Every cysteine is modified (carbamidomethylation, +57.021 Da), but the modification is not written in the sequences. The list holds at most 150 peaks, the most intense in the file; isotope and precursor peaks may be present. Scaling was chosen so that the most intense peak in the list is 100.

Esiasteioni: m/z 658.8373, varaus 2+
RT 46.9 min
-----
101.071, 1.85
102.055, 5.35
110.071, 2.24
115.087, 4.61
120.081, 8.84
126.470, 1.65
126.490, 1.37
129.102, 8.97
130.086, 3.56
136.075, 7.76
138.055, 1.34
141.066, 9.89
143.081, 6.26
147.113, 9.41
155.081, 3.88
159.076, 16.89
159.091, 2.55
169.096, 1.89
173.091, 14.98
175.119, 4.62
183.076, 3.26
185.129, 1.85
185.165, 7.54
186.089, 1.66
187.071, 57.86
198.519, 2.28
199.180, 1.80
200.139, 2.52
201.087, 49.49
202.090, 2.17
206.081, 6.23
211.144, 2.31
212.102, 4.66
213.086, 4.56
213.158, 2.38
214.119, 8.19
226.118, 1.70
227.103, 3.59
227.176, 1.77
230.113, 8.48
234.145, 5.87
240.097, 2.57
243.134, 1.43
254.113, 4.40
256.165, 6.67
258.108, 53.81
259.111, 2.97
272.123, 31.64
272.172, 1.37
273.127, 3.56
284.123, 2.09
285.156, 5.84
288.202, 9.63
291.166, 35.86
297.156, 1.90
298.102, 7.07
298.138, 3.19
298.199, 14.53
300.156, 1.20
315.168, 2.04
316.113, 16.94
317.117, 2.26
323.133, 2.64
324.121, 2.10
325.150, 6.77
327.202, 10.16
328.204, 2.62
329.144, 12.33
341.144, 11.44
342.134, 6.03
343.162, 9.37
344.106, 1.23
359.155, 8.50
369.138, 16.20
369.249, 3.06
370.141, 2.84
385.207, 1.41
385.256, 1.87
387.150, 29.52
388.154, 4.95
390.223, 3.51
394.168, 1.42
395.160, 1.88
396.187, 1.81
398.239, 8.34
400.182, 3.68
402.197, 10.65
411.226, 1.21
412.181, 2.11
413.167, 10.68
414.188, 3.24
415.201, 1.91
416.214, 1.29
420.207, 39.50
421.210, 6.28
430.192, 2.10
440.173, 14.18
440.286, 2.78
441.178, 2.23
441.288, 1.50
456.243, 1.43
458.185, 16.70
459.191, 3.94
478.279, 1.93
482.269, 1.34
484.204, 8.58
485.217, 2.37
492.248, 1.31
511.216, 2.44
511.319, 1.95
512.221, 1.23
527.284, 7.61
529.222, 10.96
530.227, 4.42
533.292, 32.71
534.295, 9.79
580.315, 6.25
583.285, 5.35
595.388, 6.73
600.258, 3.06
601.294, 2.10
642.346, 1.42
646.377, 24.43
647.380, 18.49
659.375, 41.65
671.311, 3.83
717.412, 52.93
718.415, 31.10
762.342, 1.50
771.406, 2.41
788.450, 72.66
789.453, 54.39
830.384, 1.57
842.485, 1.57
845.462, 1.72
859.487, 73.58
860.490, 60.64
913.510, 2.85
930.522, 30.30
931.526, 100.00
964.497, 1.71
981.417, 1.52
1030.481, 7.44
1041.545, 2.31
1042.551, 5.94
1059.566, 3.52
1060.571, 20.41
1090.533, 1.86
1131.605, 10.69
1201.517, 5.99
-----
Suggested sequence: ADAEAAAALIEGSK, probability 0.99
PTMs: none
Backbone bonds with an ion: 12 of 13
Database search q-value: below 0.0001
Protein: HTH APSES-type domain-containing protein (SMACR_04680, A0A8S8ZTE3)
Residues whose order the peaks leave open: A1-D2
Fragment assignments: 102.055 (imm. E); 115.087 (AA-CO internal); 129.102 (y1-H2O); 130.086 (y1-NH3); 143.081 (AA internal); 147.113 (y1); 159.076 (a2); 173.091 (AE-CO internal); 183.076 (AE-H2O internal); 185.129 (AL internal); 187.071 (b2); 199.180 (LI-CO internal); 201.087 (AE internal); 202.090 (AE internal iso1); 214.119 (AAA internal); 227.176 (LI internal); 230.113 (a3); 234.145 (y2); 240.097 (b3-H2O); 243.134 (IE internal); 254.113 (AEA-H2O internal); 256.165 (AAL internal); 258.108 (b3); 259.111 (b3 iso1); 272.123 (AEA internal); 273.127 (AEA internal iso1); 285.156 (AAAA internal); 291.166 (y3); 298.102 (DAE-H2O internal); 300.156 (IEG internal); 316.113 (DAE internal); 317.117 (DAE internal iso1); 327.202 (AAAL internal); 328.204 (AAAL internal iso1); 343.162 (AEAA internal); 359.155 (a4); 369.138 (b4-H2O); 369.249 (AALI internal); 370.141 (b4-H2O iso1); 387.150 (b4); 388.154 (b4 iso1); 402.197 (y4-H2O); 420.207 (y4); 421.210 (y4 iso1); 430.192 (a5); 440.173 (b5-H2O); 441.178 (b5-H2O iso1); 458.185 (b5); 459.191 (b5 iso1); 511.216 (b6-H2O); 512.221 (b6-H2O iso1); 529.222 (b6); 530.227 (b6 iso1); 533.292 (y5); 534.295 (y5 iso1); 600.258 (b7); 646.377 (y6); 647.380 (y6 iso1); 717.412 (y7); 718.415 (y7 iso1); 788.450 (y8); 789.453 (y8 iso1); 859.487 (y9); 860.490 (y9 iso1); 930.522 (y10); 1059.566 (y11)

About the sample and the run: The sample under study is from Sordaria macrospora. Sample conditions: strain: R19027 (wild type); genotype: wild type; genome: PRJNA391581; material: mycelium; time: 7 days; medium: BMM liquid medium; method: trypsin digestion, pH 8. Protein cleavage by trypsin.